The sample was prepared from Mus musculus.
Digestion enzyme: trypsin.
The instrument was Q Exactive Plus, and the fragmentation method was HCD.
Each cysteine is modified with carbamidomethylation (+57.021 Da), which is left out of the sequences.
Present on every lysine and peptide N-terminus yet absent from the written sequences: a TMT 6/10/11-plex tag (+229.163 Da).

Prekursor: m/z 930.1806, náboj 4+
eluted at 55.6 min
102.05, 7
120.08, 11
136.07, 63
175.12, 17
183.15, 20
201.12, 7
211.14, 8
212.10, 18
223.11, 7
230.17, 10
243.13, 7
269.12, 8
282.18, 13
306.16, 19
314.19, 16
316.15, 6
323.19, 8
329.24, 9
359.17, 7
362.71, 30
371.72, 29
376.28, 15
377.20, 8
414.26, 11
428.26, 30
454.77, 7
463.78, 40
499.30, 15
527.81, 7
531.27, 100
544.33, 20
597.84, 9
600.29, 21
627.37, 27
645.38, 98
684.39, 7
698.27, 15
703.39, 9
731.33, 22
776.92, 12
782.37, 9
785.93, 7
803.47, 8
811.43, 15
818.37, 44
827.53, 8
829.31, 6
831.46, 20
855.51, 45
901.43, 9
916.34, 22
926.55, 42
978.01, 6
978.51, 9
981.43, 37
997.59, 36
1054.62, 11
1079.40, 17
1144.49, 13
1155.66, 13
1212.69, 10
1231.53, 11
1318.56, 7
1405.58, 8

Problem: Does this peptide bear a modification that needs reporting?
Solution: Yes; phosphorylation on S28.

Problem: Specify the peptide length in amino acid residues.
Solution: 33 residues in total.

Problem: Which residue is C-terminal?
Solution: That is arginine (R).

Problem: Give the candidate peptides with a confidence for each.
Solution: VSQTPIAAGTGPNFSLSDLESSSYYSMS(+79.97)PGAMR
Confidence: very strong

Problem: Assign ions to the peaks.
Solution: 102.05: imm E | 120.08: imm F | 136.07: imm Y | 175.12: y1 | 183.15: int. PI-CO | 201.12: int. SL | 211.14: int. PI | 212.10: int. PN | 230.17: intact tag | 243.13: int. LE | 269.12: int. GPN | 282.18: int. PIA | 306.16: y2 | 316.15: int. LSD | 329.24: b1 | 359.17: int. PNF | 377.20: y3 | 531.27: y5 | 544.33: b3 | 600.29: y6-H3PO4 | 627.37: b4-H2O | 645.38: b4 | 698.27: y6 | 731.33: y7-H3PO4 | 818.37: y8-H3PO4 | 829.31: y7 | 855.51: b6 | 916.34: y8 | 926.55: b7 | 981.43: y9-H3PO4 | 997.59: b8 | 1054.62: b9 | 1079.40: y9 | 1144.49: y10-H3PO4 | 1155.66: b10 | 1212.69: b11 | 1231.53: y11-H3PO4 | 1318.56: y12-H3PO4 | 1405.58: y13-H3PO4

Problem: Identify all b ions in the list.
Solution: b1, b3, b4, b6, b7, b8, b9, b10 and b11.